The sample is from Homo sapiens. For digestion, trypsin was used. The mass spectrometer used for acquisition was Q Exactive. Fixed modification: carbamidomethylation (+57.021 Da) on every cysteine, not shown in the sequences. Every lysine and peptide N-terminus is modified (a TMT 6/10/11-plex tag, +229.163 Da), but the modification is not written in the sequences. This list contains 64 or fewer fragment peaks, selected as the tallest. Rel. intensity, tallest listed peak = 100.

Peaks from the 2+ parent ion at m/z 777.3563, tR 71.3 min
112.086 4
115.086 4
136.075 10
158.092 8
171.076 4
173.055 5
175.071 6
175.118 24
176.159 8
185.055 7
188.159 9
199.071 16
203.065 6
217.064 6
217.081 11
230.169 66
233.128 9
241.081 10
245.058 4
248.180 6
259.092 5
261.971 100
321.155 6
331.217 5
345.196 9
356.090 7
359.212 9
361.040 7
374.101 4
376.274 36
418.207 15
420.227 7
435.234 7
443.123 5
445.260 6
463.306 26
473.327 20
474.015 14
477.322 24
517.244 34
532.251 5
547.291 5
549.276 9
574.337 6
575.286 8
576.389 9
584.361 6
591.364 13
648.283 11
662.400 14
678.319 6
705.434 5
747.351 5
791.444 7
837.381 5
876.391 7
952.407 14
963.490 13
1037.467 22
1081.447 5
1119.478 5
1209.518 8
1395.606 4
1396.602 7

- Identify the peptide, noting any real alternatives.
  #1 DGN(+0.98)MVEENPYR	confident

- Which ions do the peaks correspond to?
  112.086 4 Imm-R-NH3
115.086 4 ?
136.075 10 Imm-Y
158.092 8 y1-NH3+
171.076 4 ?
173.055 5 ?
175.071 6 ?
175.118 24 y1+
176.159 8 ?
185.055 7 ?
188.159 9 ?
199.071 16 ?
203.065 6 ?
217.064 6 ?
217.081 11 ?
230.169 66 tag ion
233.128 9 ?
241.081 10 ?
245.058 4 ?
248.180 6 ?
259.092 5 ?
261.971 100 ?
321.155 6 y2-NH3+
331.217 5 ?
345.196 9 b1+
356.090 7 ?
359.212 9 ?
361.040 7 ?
374.101 4 ?
376.274 36 ?
418.207 15 y3-NH3+
420.227 7 ?
435.234 7 y3+
443.123 5 ?
445.260 6 ?
463.306 26 ?
473.327 20 ?
474.015 14 ?
477.322 24 ?
517.244 34 b3+
532.251 5 y4-NH3+
547.291 5 ?
549.276 9 y4+
574.337 6 ?
575.286 8 ?
576.389 9 ?
584.361 6 ?
591.364 13 ?
648.283 11 b4+
662.400 14 ?
678.319 6 y5+
705.434 5 ?
747.351 5 b5+
791.444 7 ?
837.381 5 ?
876.391 7 b6+
952.407 14 ?
963.490 13 ?
1037.467 22 y8+
1081.447 5 ?
1119.478 5 b8+
1209.518 8 y10+
1395.606 4 ?
1396.602 7 ?

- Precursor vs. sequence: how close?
  theoretical_mz=777.3588; error=-3.2 ppm.